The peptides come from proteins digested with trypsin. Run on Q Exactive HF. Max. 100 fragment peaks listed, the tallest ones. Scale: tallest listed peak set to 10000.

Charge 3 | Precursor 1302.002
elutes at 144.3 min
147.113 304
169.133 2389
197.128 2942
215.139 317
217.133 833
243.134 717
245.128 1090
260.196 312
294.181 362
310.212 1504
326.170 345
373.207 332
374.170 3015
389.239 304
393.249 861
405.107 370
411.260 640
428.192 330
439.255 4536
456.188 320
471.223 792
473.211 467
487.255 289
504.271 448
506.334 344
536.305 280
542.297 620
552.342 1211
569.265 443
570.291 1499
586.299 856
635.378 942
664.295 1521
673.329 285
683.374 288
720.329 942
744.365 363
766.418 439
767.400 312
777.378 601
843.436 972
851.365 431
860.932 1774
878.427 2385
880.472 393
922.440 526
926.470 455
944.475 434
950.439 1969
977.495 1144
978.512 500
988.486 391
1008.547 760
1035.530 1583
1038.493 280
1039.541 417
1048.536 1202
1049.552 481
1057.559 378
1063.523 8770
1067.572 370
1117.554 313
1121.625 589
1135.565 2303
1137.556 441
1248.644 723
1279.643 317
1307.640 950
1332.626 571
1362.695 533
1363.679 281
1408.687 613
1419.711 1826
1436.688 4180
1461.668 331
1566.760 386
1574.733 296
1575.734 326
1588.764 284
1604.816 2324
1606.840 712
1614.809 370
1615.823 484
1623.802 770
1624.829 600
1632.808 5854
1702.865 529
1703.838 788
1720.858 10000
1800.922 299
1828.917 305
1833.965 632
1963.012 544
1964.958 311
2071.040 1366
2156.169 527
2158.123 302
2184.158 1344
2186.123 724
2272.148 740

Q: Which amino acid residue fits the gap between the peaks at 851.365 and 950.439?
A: The gap is 99.074, which matches valine (V), residue mass 99.068.

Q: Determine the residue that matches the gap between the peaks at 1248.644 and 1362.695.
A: The spacing comes out at 114.051. That corresponds to asparagine (N), residue mass 114.043.

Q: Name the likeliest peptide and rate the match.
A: YGIRDDMVLPFEPVPVIEIPGFGNLSAVTIC(cam)DELK, probability 99%

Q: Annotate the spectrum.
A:
y1	147.113
PV-CO internal	169.133
PV internal	197.128
TI internal	215.139
PF-CO internal	217.133
IE internal	243.134
PF internal	245.128
y2	260.196
PVP internal	294.181
VLP internal	310.212
EPV internal	326.170
PFE internal	374.170
y3	389.239
PVPV internal	393.249
C(cam)DE internal	405.107
PVIE internal	439.255
PFEP internal	471.223
PGFGN internal	473.211
LPFE internal	487.255
y4	504.271
PVPVI internal	506.334
PVIEI internal	552.342
PFEPV internal	570.291
PGFGNL internal	586.299
PVPVIE internal	635.378
y5	664.295
y12-NH3++	673.329
b6	720.329
y6	777.378
b7	851.365
y16++	860.932
y7	878.427
a8	922.440
b8	950.439
y8	977.495
a9	1035.530
y9	1048.536
b9	1063.523
y10-H2O	1117.554
y10	1135.565
y11	1248.644
a11	1279.643
b11	1307.640
y12	1362.695
a12	1408.687
y13	1419.711
b12	1436.688
a14	1604.816
b14-H2O	1614.809
b14-H2O isotope	1615.823
y15	1623.802
b14	1632.808
y16-NH3	1703.838
y16	1720.858
a16	1800.922
b16	1828.917
b18	2071.040
y20-NH3	2158.123
b19	2184.158

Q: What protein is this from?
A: Leucine--tRNA ligase, cytoplasmic (LARS1, Q9P2J5), residues 416 to 450.

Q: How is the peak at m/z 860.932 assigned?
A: The annotation at m/z 860.932 is y16++, which stands for the last 16 residues (PGFGNLSAVTICDELK), charge 2+.

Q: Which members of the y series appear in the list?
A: y1, y2, y3, y4, y5, y6, y7, y8, y9, y10, y11, y12, y13, y15 and y16.